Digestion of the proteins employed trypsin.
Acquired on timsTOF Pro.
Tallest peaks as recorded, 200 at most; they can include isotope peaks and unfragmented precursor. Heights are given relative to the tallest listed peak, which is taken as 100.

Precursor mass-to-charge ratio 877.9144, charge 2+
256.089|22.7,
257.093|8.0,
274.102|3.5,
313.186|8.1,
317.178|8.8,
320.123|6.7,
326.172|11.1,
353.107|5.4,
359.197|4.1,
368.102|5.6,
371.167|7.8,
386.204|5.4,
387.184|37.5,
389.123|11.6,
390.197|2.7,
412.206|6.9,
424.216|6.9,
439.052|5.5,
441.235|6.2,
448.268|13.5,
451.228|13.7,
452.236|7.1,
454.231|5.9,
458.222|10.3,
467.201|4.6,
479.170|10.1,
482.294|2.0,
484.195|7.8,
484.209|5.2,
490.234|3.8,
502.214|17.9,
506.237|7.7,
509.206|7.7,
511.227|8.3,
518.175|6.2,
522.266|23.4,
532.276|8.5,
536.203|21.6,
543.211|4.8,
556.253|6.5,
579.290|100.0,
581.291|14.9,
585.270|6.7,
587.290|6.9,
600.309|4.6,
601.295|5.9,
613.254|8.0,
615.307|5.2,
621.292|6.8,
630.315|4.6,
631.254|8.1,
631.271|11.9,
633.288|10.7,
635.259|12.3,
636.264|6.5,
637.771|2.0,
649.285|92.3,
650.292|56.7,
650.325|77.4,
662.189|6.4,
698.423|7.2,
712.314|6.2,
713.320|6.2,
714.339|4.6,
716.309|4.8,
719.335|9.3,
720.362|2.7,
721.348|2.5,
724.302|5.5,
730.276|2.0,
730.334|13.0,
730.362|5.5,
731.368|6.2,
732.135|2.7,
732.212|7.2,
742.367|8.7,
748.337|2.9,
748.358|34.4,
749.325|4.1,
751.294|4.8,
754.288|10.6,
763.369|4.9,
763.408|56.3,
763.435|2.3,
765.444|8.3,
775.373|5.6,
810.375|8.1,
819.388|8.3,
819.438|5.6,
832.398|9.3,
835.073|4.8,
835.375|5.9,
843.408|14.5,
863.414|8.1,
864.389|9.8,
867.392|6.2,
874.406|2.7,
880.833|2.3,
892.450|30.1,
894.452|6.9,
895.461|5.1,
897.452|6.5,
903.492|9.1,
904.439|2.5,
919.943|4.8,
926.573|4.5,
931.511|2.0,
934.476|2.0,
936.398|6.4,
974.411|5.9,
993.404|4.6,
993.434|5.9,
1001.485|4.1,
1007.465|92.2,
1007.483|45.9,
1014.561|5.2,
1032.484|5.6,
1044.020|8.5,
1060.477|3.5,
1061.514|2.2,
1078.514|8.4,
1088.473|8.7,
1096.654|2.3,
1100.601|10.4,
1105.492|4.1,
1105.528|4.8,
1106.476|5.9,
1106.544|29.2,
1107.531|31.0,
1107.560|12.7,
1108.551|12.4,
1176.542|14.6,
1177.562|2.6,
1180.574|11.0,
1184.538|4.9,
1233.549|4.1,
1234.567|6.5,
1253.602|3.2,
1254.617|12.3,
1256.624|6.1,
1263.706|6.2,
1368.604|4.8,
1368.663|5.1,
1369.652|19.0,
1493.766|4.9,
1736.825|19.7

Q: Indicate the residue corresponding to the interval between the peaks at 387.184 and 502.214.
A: The gap is 115.030, which matches aspartate (D), residue mass 115.027.

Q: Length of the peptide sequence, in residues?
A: 16 residues.

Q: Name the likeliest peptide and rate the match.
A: GSEIDFVDELAGAEFR
Assignment confidence: confident

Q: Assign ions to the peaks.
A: 256.089: b3-H2O, 257.093: b3-H2O iso1, 274.102: b3, 313.186: internal LAGA, 387.184: b4, 451.228: y3, 484.209: b5-H2O, 502.214: b5, 522.266: y4, 579.290: y5, 621.292: a6, 631.271: b6-H2O, 633.288: y6-NH3, 649.285: b6, 650.292: b6 iso1, 650.325: y6, 730.334: b7-H2O, 748.358: b7, 763.408: y7, 892.450: y8, 974.411: b9-H2O, 1007.483: y9, 1105.492: b10, 1106.544: y10, 1176.542: b11, 1233.549: b12, 1253.602: y11, 1368.663: y12

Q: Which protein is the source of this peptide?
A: HesB protein family (CCNA_02088, A0A0H3C9R3), residues 77 to 92.